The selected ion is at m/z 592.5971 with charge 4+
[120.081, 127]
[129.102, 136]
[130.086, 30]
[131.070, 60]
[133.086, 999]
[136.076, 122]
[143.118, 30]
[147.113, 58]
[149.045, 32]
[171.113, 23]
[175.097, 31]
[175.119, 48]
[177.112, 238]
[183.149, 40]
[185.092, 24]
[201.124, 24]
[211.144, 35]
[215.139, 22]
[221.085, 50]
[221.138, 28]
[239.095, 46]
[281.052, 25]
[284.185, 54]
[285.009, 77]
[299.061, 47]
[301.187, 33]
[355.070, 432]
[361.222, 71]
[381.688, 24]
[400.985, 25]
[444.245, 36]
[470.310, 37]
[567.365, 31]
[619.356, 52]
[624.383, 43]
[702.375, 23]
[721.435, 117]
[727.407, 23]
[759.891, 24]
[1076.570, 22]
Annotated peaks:
175.119	y(1)+ +R
470.310	y(4)+ +PVV
567.365	y(5)+ +P
284.185	y(5)++
624.383	y(6)+ +G
721.435	y(7)+ +P
361.222	y(7)++
444.245	b(4)+
702.375	b(13)-NH3++
First choice: KSEVPVSPEEKPLLLPGPPVVR - strong
Molecular formula: C109H183N27O31 | Mass error: +0.8 ppm | Matched intensity: 14% | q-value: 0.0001 | Order not shown by the fragments: K1-V4, P5-L15, P19-V21

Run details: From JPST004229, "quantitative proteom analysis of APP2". Sample source (organism): Arabidopsis thaliana. The enzyme used for digestion was trypsin. The instrument was Orbitrap Exploris 480, and the fragmentation method was HCD.